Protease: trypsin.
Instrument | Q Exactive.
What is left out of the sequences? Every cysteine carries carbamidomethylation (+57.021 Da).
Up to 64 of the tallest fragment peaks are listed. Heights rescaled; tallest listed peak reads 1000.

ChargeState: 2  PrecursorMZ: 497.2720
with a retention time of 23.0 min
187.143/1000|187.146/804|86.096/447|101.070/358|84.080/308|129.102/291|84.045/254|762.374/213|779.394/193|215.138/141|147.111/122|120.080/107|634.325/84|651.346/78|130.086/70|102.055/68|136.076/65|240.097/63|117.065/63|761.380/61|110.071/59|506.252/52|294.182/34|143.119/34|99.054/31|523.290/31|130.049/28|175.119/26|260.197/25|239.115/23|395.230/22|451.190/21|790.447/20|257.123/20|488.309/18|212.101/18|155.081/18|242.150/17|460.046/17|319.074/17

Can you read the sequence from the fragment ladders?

Neutral mass 992.529 Da (precursor m/z 497.2720, 2+).

y ions, from the C-terminus, starting at water plus a proton (19.018):
y1 147.111: +128.093 = K
y2 294.182: +147.071 = F
y3 395.230: +101.048 = T
y4 523.290: +128.060 = Q
y5 651.346: +128.056 = Q
y6 779.394: +128.048 = Q
The whole peptide (MH+) lies 214.14 above the last y ion, matching possibly L/I + T (order not shown)

That gives {214.14}QQQTFK; these steps do not settle the rest.

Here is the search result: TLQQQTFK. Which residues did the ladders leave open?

214.14 Da is TL, whose residues add up to 214.132.
Its calculated mass is 992.529 Da, and the precursor gives 992.529.

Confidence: very high, 99%
Interpreted peaks:
Q-NH3 immonium	84.045
K-NH3 immonium	84.080
L/I immonium	86.096
Q immonium	101.070
F immonium	120.080
y1-H2O	129.102
y1-NH3	130.086
y1	147.111
a2	187.143
b2	215.138
internal-LQ	242.150
internal-QQ	257.123
y2	294.182
y3	395.230
y4-NH3	506.252
y4	523.290
y5-NH3	634.325
y5	651.346
y6-H2O	761.380
y6-NH3	762.374
y6	779.394